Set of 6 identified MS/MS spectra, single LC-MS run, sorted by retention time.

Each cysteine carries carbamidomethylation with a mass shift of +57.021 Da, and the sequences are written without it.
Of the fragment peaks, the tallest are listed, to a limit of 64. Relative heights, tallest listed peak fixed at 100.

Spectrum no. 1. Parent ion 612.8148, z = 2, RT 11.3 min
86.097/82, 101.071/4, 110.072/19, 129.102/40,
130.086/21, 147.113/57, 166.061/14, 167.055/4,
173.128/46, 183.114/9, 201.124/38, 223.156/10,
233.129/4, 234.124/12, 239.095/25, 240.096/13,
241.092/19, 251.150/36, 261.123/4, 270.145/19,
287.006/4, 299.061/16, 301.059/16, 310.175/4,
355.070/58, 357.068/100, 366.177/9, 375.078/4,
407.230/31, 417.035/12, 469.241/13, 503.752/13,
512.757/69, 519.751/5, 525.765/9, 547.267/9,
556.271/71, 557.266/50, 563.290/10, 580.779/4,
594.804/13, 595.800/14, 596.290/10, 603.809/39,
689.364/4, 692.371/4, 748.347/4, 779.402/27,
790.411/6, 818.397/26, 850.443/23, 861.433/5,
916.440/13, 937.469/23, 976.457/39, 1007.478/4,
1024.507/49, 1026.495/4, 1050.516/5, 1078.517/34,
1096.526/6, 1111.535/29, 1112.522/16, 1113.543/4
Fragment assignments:
mz,ion
147.113,y1 +K
310.175,y2 +Y
407.230,y3 +P
692.371,y5 +RE
779.402,y6 +S
850.443,y7 +A
937.469,y8 +S
469.241,y8 2+
1024.507,y9 +S
512.757,y9 2+
1111.535,y10 +S
556.271,y10 2+
201.124,b2 +LS
689.364,b7
818.397,b8 +E
1078.517,b10 +PY
129.102,y1-H2O
130.086,y1-NH3
1007.478,y9-NH3
503.752,y9-H2O 2+
547.267,y10-H2O 2+
183.114,b2-H2O
270.145,b3-H2O
173.128,a2
1050.516,a10
603.809,p-H2O 2+
233.129,int PY-CO
261.123,int PY
86.097,immonium L/I
Match: LSSSASREPYK
Reliability: confident
Another precursor seems to contribute: LHDIETENQK [z=2] - b2 251.150, b3 366.177, y6 748.347, y7 861.433, y8 976.457

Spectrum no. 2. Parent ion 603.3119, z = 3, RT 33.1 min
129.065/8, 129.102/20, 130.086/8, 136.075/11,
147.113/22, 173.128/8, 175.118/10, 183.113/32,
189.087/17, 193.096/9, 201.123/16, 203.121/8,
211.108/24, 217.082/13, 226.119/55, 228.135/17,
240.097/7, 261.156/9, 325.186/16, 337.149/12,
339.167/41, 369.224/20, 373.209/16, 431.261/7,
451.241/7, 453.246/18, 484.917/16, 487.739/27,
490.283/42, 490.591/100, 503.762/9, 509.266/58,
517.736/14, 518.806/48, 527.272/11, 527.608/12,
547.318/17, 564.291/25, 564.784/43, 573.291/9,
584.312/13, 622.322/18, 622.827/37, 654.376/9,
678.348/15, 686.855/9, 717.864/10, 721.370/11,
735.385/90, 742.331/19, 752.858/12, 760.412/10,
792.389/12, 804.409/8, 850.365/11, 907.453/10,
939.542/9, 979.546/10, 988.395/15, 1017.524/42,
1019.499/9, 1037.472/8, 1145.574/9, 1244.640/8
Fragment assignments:
mz,ion
175.118,y1 +R
369.224,y3 +PP
584.312,y5 +SQ
721.370,y6 +H
1017.524,y9 +PQA
509.266,y9 2+
1145.574,y10 +Q
573.291,y10 2+
1244.640,y11 +V
622.827,y11 2+
686.855,y12 2+ +Q
735.385,y13 2+ +P
490.591,y13 3+
211.108,b2 +[-17.0265]-QV
339.167,b3 +Q
564.291,y10-H2O 2+
564.784,y10-NH3 2+
678.348,y12-NH3 2+
193.096,b2-H2O
183.113,a2
325.186,int VQP
453.246,int VQPQ
Match: [-17.0265]-QVQPQVQPQAHSQPPR
Reliability: confident

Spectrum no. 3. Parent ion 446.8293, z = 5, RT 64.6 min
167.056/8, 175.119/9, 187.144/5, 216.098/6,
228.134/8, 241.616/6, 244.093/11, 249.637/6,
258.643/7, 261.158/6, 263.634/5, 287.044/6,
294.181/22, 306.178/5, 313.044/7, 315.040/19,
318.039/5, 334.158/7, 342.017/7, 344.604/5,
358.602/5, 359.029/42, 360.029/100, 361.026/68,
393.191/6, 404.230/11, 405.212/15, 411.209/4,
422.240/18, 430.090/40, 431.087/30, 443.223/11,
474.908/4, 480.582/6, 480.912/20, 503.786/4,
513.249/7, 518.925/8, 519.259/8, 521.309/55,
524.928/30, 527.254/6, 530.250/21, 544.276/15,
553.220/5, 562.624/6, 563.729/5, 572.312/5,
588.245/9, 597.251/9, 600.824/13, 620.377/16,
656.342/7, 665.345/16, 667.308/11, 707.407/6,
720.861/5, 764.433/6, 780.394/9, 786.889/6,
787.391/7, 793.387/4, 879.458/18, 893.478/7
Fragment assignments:
mz,ion
175.119,y1 +R
530.250,y4 +SMH
667.308,y5 +H
334.158,y5 2+
780.394,y6 +L
893.478,y7 +I
503.786,y8 2+ +I
572.312,y9 2+ +H
600.824,y10 2+ +G
665.345,y11 2+ +E
786.889,y13 2+ +DQ
524.928,y13 3+
562.624,y14 3+ +L
443.223,b4
544.276,b5 +T
656.342,y11-H2O 2+
720.861,y12-NH3 2+
187.144,a2
787.391,y13 2+ M+1
Match: LTNNTLDQEGHIILHSMHR as its M+1 isotope
Reliability: probable

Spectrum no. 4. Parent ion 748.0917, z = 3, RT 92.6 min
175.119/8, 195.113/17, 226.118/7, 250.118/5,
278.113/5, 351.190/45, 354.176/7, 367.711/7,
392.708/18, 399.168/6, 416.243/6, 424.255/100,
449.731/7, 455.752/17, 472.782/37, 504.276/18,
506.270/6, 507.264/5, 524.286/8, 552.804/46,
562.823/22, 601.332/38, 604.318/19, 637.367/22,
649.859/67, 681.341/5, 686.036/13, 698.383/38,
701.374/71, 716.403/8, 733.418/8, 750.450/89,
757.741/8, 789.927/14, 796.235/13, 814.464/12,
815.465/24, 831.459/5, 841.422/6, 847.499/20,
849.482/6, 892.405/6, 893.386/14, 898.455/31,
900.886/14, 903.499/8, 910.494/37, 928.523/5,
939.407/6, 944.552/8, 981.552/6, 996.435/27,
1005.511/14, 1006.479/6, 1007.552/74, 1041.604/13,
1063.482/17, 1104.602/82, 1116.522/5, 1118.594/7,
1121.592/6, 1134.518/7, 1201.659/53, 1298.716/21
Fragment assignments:
mz,ion
716.403,y8
910.494,y10 +PP
455.752,y10 2+
1007.552,y11 +P
504.276,y11 2+
1104.602,y12 +P
552.804,y12 2+
1201.659,y13 +P
601.332,y13 2+
1298.716,y14 +P
649.859,y14 2+
698.383,y15 2+ +P
524.286,b5
637.367,b6 +L
750.450,b7 +L
847.499,b8 +P
944.552,b9 +P
1041.604,b10 +P
506.270,b5-H2O
507.264,b5-NH3
733.418,b7-NH3
195.113,int PP
226.118,int PQ
354.176,int PQQ
424.255,int PAAAL
Match: GPQQLLLPPPPPPPPAAALDGAK
Reliability: probable

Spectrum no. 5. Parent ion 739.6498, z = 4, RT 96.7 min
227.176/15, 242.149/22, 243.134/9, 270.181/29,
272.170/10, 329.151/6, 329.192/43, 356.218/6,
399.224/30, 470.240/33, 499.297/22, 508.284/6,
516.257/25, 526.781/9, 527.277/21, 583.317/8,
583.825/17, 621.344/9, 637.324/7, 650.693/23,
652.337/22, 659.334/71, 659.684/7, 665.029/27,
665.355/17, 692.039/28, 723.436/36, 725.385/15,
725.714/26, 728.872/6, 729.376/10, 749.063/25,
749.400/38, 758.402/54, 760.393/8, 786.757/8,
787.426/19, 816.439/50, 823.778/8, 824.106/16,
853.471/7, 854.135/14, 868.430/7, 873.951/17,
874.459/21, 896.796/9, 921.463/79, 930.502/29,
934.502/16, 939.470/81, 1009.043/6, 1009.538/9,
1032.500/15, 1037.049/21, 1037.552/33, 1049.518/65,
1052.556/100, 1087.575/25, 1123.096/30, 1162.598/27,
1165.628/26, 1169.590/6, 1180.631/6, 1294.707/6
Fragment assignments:
mz,ion
508.284,y4
816.439,y14 2+
873.951,y15 2+ +D
930.502,y16 2+ +I
1037.049,y19 2+ +GGV
1087.575,y20 2+ +T
725.385,y20 3+
1123.096,y21 2+ +A
749.063,y21 3+
786.757,y22 3+ +I
270.181,b2 +[+43.0058]-LL
399.224,b3 +E
725.714,y20 3+ M+1
749.400,y21 3+ M+1
874.459,y15 2+ M+1
1037.552,y19 2+ M+1
Match: [+43.0058]-LLEAQIATGGVIDPVHSHRVPVDVAYR
Reliability: probable

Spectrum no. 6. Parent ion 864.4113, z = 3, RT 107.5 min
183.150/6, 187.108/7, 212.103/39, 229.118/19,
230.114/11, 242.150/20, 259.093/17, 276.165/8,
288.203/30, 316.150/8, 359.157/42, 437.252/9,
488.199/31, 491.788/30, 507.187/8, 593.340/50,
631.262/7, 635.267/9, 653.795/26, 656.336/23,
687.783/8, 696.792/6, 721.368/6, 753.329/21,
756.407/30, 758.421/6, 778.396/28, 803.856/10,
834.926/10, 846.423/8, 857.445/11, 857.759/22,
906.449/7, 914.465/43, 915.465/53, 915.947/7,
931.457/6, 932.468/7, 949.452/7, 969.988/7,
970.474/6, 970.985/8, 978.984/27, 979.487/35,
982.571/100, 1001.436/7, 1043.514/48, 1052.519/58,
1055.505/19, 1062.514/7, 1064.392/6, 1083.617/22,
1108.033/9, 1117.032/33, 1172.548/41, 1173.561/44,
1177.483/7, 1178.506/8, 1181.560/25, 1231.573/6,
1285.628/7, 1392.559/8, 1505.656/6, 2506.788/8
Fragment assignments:
mz,ion
437.252,y3 +VYR
593.340,y5 +GV
756.407,y6 +Y
857.445,y7 +T
914.465,y8 +G
1043.514,y9 +E
1172.548,y10 +E
1285.628,y11 +I
721.368,y12 2+ +R
778.396,y13 2+ +N
834.926,y14 2+ +L
978.984,y16 2+ +QC
1052.519,y17 2+ +F
1117.032,y18 2+ +E
1181.560,y19 2+ +E
230.114,b2 +[+43.0058]-SV
359.157,b3 +E
488.199,b4 +E
635.267,b5 +F
653.795,b10 2+
906.449,y15-NH3 2+
969.988,y16-H2O 2+
970.474,y16-NH3 2+
1108.033,y18-H2O 2+
212.103,b2-H2O
229.118,int VE
259.093,int EE
979.487,y16 2+ M+1
1173.561,y10 M+1
Match: [+43.0058]-SVEEFQCLNRIEEGTYGVVYR
Reliability: confident

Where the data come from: The sample was prepared from Homo sapiens. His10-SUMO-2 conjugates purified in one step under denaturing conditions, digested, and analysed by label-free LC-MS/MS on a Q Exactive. Sample details: strain: U2OS; treatment: untreated; time: 0 h; extract: His10-SUMO-2 conjugate purification (denaturing). Proteolytic enzyme: trypsin. Fragmentation type: HCD.